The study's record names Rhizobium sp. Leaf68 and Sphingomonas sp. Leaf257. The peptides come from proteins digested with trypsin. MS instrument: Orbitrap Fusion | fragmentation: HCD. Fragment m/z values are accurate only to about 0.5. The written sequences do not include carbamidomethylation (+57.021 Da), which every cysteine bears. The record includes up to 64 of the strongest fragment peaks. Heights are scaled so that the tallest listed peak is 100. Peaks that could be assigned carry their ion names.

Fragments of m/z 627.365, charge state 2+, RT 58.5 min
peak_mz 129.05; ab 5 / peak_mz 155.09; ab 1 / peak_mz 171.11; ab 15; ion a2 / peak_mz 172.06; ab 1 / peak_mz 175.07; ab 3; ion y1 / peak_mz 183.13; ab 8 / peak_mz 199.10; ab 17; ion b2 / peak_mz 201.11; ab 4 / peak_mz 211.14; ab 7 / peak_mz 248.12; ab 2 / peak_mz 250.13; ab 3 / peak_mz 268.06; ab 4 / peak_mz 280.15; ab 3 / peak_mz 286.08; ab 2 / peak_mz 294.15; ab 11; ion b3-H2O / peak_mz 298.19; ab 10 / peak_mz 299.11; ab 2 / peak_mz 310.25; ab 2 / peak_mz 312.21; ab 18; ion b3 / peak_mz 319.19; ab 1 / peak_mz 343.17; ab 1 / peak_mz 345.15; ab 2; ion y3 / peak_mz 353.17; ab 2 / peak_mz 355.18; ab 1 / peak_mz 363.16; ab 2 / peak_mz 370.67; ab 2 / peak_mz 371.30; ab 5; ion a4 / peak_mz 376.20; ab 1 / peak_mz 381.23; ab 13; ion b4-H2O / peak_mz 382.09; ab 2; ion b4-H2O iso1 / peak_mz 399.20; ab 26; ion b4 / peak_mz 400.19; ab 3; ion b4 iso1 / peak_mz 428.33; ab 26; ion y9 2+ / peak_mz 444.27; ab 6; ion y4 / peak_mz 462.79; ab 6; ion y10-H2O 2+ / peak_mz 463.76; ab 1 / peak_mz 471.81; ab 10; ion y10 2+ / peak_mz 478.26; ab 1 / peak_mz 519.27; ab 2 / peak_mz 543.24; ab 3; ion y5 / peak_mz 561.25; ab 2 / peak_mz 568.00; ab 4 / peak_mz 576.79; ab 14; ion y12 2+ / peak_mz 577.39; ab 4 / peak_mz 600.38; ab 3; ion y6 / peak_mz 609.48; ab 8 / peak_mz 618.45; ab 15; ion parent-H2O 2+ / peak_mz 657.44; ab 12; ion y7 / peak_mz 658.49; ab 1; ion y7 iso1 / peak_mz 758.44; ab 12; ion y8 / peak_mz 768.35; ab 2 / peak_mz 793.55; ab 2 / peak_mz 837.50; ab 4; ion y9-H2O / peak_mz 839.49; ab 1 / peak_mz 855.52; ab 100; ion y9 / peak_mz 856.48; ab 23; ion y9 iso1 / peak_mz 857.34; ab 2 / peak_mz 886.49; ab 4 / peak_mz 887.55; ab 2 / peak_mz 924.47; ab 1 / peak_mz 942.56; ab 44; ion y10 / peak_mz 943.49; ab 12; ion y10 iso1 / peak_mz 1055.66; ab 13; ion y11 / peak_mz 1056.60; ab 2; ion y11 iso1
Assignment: TPLSPTGGVVGLR
How sure: 99%
Mods: none | Elemental formula: C55H96N16O17 | Calculated mass: 1252.7139 Da | Backbone bonds with an ion: 11 of 12 | Protein match: Dihydroxy-acid dehydratase (ilvD, A0ABU5LL53) | Protein positions: 375-387 | Neutral mass: 1252.715 Da | Order not fixed by the main ion series: G11-L12